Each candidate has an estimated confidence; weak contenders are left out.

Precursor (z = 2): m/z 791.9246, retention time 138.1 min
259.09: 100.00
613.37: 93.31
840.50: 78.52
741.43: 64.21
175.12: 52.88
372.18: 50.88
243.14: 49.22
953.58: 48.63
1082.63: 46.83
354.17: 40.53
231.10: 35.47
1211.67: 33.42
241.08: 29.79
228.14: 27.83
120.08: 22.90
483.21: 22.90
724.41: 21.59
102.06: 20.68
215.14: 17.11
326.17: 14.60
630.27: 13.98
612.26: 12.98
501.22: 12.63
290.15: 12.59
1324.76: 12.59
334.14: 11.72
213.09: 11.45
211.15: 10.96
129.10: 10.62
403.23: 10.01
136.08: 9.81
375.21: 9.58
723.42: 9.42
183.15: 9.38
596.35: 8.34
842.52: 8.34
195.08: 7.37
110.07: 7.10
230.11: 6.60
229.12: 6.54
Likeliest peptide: EELEELVQPLLDR
P(correct): 99%
Next best: none found
Elemental formula: C69H115N17O25 | Theoretical neutral mass: 1581.8250 Da | Matched intensity: 89% | Cleavages seen: 10 of 12 | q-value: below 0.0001 | Protein match: Heat shock protein homolog SSE1 (MSI3, Q96VB9) | Species: Candida albicans
Marked peaks: 175.12: y1 | 290.15: y2 | 403.23: y3 | 613.37: y5 | 741.43: y6 | 840.50: y7 | 953.58: y8 | 1082.63: y9 | 1211.67: y10 | 1324.76: y11 | 259.09: b2 | 372.18: b3 | 501.22: b4 | 630.27: b5 | 596.35: y5-NH3 | 723.42: y6-H2O | 724.41: y6-NH3 | 241.08: b2-H2O | 354.17: b3-H2O | 483.21: b4-H2O | 612.26: b5-H2O | 102.06: a1 | 231.10: a2 | 183.15: int(PL-CO) | 211.15: int(PL) | 215.14: int(EL-CO) | 228.14: int(VQ) | 229.12: int(LD) | 243.14: int(EL)

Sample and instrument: The biological source of the sample is Candida albicans. Experimental condition: material: isolated mitochondria; extract: FASP trypsin digest. Digest: trypsin. Precursors were fragmented using HCD; instrument: LTQ Orbitrap Elite.